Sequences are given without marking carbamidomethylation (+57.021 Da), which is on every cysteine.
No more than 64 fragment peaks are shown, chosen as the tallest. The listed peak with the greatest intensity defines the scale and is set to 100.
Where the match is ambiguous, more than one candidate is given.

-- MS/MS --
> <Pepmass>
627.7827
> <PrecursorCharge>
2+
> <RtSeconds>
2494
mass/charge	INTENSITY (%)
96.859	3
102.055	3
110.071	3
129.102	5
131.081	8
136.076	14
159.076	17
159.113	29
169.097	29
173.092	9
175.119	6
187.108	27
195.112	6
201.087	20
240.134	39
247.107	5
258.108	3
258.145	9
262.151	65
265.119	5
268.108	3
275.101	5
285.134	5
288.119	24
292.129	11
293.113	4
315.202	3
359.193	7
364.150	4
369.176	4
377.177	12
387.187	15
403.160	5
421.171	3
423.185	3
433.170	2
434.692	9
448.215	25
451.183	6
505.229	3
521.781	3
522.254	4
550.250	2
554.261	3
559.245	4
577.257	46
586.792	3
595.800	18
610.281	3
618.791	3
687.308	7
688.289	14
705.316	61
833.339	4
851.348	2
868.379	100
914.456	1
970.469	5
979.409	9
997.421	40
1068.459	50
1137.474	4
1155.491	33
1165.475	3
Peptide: VSAEYQEADSR (confident, 99%)
Mods: none
Formula: C51H79N15O22
Calculated monoisotopic mass: 1253.5524 Da
Matched intensity: 90%
Organism: Pseudomonas aeruginosa
Precursor neutral mass: 1253.551 Da
Residues whose order the peaks leave open: none
Labelled peaks: y1 = 175.12 | y2 = 262.15 | y3 = 377.18 | y4 = 448.22 | y5 = 577.26 | y6 = 705.32 | y7 = 868.38 | y7++ = 434.69 | y8 = 997.42 | y9 = 1068.46 | y10 = 1155.49 | b2 = 187.11 | b3 = 258.15 | b4 = 387.19 | b5 = 550.25 | y5-H2O = 559.25 | y6-H2O = 687.31 | y6-NH3 = 688.29 | y7-NH3 = 851.35 | y8-H2O = 979.41 | y10-H2O = 1137.47 | b2-H2O = 169.10 | b3-H2O = 240.13 | b4-H2O = 369.18 | a2 = 159.11 | a4 = 359.19 | a5 = 522.25 | int. SA-CO = 131.08 | int. SA = 159.08 | int. AE-CO = 173.09 | int. AE = 201.09 | int. QE = 258.11 | int. EY-CO = 265.12 | int. EY-H2O = 275.10 | int. SAE = 288.12 | int. YQ = 292.13 | int. EY = 293.11 | int. AEY = 364.15 | int. EYQ-H2O = 403.16 | int. EYQ = 421.17 | int. SAEY = 451.18 | E immonium = 102.06 | Y immonium = 136.08

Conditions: The biological source of the sample is Pseudomonas aeruginosa PAO1. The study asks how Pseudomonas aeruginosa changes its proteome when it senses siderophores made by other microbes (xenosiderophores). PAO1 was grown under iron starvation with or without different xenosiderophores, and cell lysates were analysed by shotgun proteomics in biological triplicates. Sample details: strain: PAO1; material: cell lysate; medium: iron-starvation medium. Proteolysis: trypsin. The experiment used Q Exactive as its mass spectrometer.